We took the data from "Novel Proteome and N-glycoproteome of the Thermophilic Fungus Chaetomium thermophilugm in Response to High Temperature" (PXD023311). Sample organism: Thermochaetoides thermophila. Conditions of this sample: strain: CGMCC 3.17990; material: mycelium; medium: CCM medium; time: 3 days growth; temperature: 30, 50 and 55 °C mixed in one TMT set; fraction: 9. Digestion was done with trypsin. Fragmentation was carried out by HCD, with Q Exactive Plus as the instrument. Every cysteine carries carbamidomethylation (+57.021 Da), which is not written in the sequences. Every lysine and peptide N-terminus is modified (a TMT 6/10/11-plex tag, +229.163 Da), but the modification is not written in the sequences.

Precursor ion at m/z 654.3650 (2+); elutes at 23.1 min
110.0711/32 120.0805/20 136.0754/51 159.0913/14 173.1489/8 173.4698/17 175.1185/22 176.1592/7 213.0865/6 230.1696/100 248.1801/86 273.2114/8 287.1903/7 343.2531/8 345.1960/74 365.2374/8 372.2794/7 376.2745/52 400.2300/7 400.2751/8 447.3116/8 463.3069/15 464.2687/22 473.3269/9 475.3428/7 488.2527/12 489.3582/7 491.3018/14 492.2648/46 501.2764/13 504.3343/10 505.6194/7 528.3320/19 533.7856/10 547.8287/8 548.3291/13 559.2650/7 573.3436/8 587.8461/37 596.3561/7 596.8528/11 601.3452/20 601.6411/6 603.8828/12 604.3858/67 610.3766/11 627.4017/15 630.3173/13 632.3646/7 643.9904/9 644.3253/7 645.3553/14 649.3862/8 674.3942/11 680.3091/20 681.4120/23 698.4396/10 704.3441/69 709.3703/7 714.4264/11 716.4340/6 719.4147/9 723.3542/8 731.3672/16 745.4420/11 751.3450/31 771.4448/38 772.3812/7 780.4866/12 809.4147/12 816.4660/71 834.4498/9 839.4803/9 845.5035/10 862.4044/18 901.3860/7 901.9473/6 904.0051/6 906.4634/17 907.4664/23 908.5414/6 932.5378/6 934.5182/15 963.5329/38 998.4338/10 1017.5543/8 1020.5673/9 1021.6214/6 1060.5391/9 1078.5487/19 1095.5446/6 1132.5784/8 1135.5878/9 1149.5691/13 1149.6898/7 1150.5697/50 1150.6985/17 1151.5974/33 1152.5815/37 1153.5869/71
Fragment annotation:
m/z 120.0805: immonium F
m/z 230.1696: cleaved tag
m/z 345.1960: b1
m/z 464.2687: a2
m/z 491.3018: y2
m/z 492.2648: b2
m/z 587.8461: b6 2+
m/z 604.3858: y3
m/z 645.3553: precursor-H2O 2+
m/z 704.3441: b4
m/z 719.4147: y4
m/z 816.4660: y5
m/z 963.5329: y6
Match: DFPDLKD (98%)
Modified residues: only the fixed ones; Elemental formula: C54[13C]8H96N10[15N]2O18; Calculated mass: 1306.7175 Da; Precursor mass error: -1.5 ppm; Intensity explained: 31%; Backbone bonds with an ion: 6 of 6; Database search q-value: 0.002; From protein: peptide-methionine (S)-S-oxide reductase (CTHT_0074160, G0SI17); Position in protein: 176-182; Taxon: Chaetomium thermophilum